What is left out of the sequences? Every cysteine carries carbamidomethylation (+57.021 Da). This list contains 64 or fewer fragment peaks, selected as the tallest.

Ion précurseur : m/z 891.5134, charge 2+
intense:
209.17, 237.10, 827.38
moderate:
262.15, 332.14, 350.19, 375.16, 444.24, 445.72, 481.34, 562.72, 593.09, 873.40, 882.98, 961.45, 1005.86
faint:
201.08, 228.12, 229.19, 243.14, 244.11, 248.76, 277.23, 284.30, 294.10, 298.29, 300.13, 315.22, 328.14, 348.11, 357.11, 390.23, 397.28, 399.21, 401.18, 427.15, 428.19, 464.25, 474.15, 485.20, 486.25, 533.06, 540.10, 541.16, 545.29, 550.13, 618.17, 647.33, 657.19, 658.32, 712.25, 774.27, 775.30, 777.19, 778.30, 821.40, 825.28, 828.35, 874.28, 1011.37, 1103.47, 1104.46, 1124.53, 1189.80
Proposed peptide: HVLNEALLAYLAVLDK
Match confidence: confident
Monoisotopic mass: 1781.0087 Da; Intensity explained: 45%; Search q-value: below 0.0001; From protein: HTH-type transcriptional regulator NsrR (nsrR, O07573); Protein positions: 110-125; Protein's organism: Bacillus subtilis; Precursor neutral mass: 1781.012 Da
Peaks accounted for: a2+ (209.17), b2+ (237.10), b3-H2O+ (332.14), b9+ (961.45), y3+ (375.16), b8-NH3+ (873.40), b10++ (562.72), y2+ (262.15), b8++ (445.72), b9++ (481.34), b3+ (350.19), b10+ (1124.53), y5+ (545.29), y4+ (474.15), b8-NH3+ M+1 (874.28), b4+ (464.25), y11+ (1189.80), y7+ (821.40), y3-H2O+ (357.11), y2-H2O+ (244.11), y6+ (658.32), b6-NH3+ (647.33)

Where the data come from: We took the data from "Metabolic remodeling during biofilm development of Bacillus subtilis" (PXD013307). The analysed material came from Bacillus subtilis subsp. subtilis NCIB 3610 = ATCC 6051 = DSM 10. Time-resolved study of metabolic remodeling during pellicle biofilm development in Bacillus subtilis, combining metabolomics, transcriptomics and proteomics. Biofilm cells were sampled at time points from 8 to 32 hours of growth; these runs are proteomic analyses of late biofilm time points. Recorded for this sample: strain: NCIB 3610; material: pellicle biofilm cells; time: 28 h. Proteins were cut into peptides with trypsin. The technique used to fragment the peptides was HCD. Low-resolution MS/MS; allow 0.5 m/z on fragment masses.